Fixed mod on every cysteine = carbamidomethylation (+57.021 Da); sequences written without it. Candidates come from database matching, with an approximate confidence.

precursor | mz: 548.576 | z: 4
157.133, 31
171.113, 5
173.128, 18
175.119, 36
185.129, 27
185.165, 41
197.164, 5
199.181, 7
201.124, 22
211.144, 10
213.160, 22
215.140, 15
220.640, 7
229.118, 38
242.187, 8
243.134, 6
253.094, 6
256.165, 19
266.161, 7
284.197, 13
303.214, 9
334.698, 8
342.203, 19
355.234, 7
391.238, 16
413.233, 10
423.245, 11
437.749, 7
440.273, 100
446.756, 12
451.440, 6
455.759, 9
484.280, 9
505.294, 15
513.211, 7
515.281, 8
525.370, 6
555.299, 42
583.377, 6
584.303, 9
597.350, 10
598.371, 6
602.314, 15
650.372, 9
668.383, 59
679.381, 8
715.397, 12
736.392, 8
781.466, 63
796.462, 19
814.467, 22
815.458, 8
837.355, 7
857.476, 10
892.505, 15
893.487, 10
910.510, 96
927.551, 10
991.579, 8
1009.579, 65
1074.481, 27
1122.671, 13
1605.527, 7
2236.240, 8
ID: VLKLESGSLAAIVEIIDHKR
Certainty: 99%
Modifications: none
Calculated mass: 2190.2736 Da
Intensity explained: 82%
Bond coverage: 14 of 19
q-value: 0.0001
Taxon: Madurella mycetomatis
Measured neutral mass: 2190.275 Da
Order not shown by the fragments: V1-L2, K3-E5, S6-S8
Matched peaks:
mz,ion
157.133,internal-LA-CO
173.128,internal-SL-CO
175.119,y1
185.129,internal-LA
185.165,a2
201.124,internal-SL
213.160,b2
215.140,internal-LE-CO
220.640,y3++
229.118,internal-VE
242.187,internal-LK
243.134,internal-LE
253.094,internal-DH
256.165,internal-LAA
266.161,internal-HK
284.197,internal-AIV
303.214,y2
334.698,y5++
342.203,internal-IVE
355.234,internal-AAIV
391.238,y6++
423.245,y3-NH3
440.273,y3
446.756,y7-H2O++
455.759,y7++
505.294,y8++
555.299,y4
583.377,b5
597.350,y10++
650.372,y5-H2O
668.383,y5
781.466,y6
796.462,b8-H2O
814.467,b8
892.505,y7-H2O
893.487,y7-NH3
910.510,y7
927.551,b9
1009.579,y8
1122.671,y9

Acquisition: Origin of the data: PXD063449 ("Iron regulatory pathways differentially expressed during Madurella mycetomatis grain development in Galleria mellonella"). The sample was obtained from Madurella mycetomatis. Madurella mycetomatis grain formation was studied in a Galleria mellonella larval infection model by transcriptomics. Experimental condition: strain: MM55; material: mycelia; treatment: iron limitation; time: 7 days; medium: iron-deplete yeast nitrogen base with glucose and glutamine, pH 6.5; extract: SDS lysate, FASP tryptic digest. Proteolytic enzyme: trypsin. Acquired on Q Exactive with HCD.